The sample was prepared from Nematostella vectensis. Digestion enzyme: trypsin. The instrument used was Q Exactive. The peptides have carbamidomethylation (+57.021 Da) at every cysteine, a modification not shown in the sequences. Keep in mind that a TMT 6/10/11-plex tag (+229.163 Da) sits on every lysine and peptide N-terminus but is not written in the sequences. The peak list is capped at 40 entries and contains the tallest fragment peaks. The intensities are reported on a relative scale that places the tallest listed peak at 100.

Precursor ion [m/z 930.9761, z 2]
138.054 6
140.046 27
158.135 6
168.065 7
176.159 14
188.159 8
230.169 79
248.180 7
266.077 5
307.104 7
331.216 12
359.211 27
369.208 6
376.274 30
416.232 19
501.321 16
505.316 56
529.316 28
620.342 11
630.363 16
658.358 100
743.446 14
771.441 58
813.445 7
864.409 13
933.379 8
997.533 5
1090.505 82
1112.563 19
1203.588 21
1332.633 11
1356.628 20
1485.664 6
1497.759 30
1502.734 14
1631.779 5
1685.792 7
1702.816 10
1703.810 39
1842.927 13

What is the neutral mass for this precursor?
By the relation M = (m/z − 1.00728) × 2, M is 1859.938 Da.

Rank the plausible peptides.
EGLELPEDEDEK, probability 0.99

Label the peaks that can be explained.
230.17 is cleaved tag, 331.22 is a1, 359.21 is b1, 376.27 is y1, 416.23 is b2, 501.32 is a3, 505.32 is y2, 529.32 is b3, 620.34 is y3, 630.36 is a4, 658.36 is b4, 743.45 is a5, 771.44 is b5, 864.41 is y5, 997.53 is b7, 1090.51 is y7, 1112.56 is b8, 1203.59 is y8, 1332.63 is y9, 1356.63 is b10, 1485.66 is b11, 1502.73 is y11

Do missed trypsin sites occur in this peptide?
Missed sites: 0.

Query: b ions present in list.
b1, b2, b3, b4, b5, b7, b8, b10 and b11.

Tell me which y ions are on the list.
y1, y2, y3, y5, y7, y8, y9 and y11.